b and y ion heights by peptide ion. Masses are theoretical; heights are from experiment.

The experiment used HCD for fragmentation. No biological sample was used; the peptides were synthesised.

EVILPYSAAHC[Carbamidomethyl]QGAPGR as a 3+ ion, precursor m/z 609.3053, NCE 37
175.119 16 y1
229.118 100 b2
232.140 2 y2
329.193 37 y3
342.202 25 b3
400.230 7 y4
441.704 39 y8 2+
457.252 30 y5
477.222 12 y9 2+
512.741 13 y10 2+
556.257 51 y11 2+
585.310 28 y6
637.788 45 y12 2+
686.315 63 y13 2+
742.857 4 y14 2+
745.341 67 y7
882.400 69 y8
953.437 46 y9
1024.474 28 y10
1111.506 59 y11
1274.569 19 y12
1371.622 13 y13

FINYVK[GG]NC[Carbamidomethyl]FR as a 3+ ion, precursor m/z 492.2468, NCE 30
175.119 15 y1
261.160 28 b2
298.634 1 y4 2+
322.187 18 y2
375.203 26 b3
419.703 25 y5 2+
469.237 31 y6 2+
482.218 33 y3
538.266 10 b4
550.769 51 y7 2+
596.261 100 y4
607.790 29 y8 2+
637.334 4 b5
664.332 7 y9 2+
838.399 77 y5
937.467 47 y6
1100.531 8 y7
1214.573 2 y8

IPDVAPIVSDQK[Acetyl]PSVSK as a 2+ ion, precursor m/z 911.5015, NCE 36
147.113 4 y1
211.144 30 b2
234.145 17 y2
326.171 57 b3
333.213 10 y3
420.245 6 y4
425.239 27 b4
496.277 18 b5
517.298 100 y5
593.329 9 b6
663.867 5 y12 2+
687.404 21 y6
805.482 2 b8
815.462 13 y7
930.489 11 y8
1017.521 32 y9
1116.589 20 y10
1229.674 8 y11
1326.726 62 y12
1397.763 13 y13

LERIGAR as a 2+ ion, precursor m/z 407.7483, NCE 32
175.119 100 y1
243.134 27 b2
246.156 7 y2
286.685 77 y5 2+
303.178 53 y3
351.206 13 y6 2+
399.235 88 b3
416.262 83 y4
569.341 16 b5
640.378 40 b6

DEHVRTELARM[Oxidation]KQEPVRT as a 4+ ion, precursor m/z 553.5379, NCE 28
236.648 7 y4 2+
245.077 20 b2
319.156 13 b5 2+
382.136 20 b3
434.201 13 b7 2+
448.919 7 y11 3+
472.288 47 y4
494.921 7 b12 3+
577.649 33 y14 3+
580.621 60 b14 3+
601.330 13 y5
610.672 87 y15 3+
616.332 7 y10 2+
656.358 100 y16 3+
672.874 13 y11 2+
741.878 13 b12 2+

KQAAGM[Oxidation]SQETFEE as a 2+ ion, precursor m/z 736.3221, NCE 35
148.060 100 y1
257.161 24 b2
302.150 16 b6 2+
328.198 52 b3
345.666 16 b7 2+
399.235 56 b4
409.695 16 b8 2+
424.171 28 y3
456.257 28 b5
474.216 24 b9 2+
524.740 28 b10 2+
603.292 60 b6
690.324 32 b7
818.383 52 b8
947.425 44 b9
1048.473 52 b10
1195.541 16 b11